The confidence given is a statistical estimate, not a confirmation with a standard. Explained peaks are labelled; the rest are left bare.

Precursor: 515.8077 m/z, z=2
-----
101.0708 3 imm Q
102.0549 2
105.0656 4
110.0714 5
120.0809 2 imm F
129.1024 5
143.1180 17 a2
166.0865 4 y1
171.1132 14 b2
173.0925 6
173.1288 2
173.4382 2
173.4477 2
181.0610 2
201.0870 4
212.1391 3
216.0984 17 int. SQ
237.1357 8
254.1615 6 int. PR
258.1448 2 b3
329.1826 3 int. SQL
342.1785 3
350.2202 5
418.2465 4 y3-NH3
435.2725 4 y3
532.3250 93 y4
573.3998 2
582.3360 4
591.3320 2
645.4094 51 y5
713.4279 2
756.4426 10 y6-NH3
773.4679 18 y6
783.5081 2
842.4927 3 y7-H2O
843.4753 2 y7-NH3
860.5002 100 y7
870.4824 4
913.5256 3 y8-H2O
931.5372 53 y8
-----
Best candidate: VASQLPRIF (confidence 0.99)
Modifications: none
Elemental formula: C48H79N13O12
Calculated monoisotopic mass: 1029.5971 Da
Precursor error: +3.6 ppm
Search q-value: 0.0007
Residues whose order the peaks leave open: R7-I8

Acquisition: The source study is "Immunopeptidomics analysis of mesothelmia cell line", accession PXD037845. The sample originates from Homo sapiens. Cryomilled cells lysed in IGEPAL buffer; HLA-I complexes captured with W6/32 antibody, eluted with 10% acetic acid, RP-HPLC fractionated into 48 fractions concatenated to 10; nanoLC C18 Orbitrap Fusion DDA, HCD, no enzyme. These peptides were analyzed without prior protease digestion. Data acquired on Orbitrap Fusion.